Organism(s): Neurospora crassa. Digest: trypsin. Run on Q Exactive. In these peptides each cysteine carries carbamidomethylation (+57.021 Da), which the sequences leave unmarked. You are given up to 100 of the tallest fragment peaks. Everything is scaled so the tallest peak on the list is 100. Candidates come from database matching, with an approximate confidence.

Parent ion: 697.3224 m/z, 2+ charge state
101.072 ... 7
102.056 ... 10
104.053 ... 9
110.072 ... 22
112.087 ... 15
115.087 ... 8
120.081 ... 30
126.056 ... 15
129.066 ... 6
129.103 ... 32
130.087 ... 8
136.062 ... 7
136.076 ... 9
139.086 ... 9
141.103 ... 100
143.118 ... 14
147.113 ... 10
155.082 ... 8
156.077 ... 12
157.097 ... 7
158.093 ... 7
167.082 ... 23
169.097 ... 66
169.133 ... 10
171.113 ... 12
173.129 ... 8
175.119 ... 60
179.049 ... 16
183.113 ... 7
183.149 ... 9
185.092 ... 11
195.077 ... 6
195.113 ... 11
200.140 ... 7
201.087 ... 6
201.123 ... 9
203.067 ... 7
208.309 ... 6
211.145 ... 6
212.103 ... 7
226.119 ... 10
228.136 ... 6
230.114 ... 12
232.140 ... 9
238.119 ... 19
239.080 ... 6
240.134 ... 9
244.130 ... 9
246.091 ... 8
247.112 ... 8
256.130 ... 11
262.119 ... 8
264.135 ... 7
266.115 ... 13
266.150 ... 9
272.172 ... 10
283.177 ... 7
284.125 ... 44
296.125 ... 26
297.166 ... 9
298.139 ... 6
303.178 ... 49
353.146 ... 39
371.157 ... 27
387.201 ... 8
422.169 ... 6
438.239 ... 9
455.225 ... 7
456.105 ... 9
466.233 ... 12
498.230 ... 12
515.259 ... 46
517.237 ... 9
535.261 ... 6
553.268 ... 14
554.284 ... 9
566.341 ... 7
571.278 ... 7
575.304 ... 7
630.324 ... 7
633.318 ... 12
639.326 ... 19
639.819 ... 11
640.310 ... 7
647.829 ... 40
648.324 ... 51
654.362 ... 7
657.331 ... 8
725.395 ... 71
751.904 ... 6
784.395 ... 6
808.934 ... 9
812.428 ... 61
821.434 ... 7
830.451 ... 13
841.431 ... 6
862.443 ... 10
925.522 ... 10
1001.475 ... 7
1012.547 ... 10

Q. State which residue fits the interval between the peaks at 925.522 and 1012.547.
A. For a gap of 87.025, the match is serine (S), with residue mass 87.032.

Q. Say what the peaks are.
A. Imm-R-NH3 (112.09), y1-NH3 (158.09), b2-H3PO4 (169.10), y1 (175.12), y2 (232.14), a2 (239.08), b3-H3PO4 (284.13), y3 (303.18), b4-H3PO4 (371.16), y5-NH3 (498.23), y5 (515.26), b6-H3PO4 (571.28), y7 (725.40), y8 (812.43), y9 (925.52), y10 (1012.55)

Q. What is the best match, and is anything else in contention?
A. S(ph)VDSLSPIPDAGR
Est. probability: 0.98

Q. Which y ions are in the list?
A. y1, y2, y3, y5, y7, y8, y9 and y10.

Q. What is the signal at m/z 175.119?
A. The peak at m/z 175.119 belongs to y1, i.e. the last residue (R), charge 1+.

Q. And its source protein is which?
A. GARP complex component (NCU01172, Q1K861), residues 10 to 22.

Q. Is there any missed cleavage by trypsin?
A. None.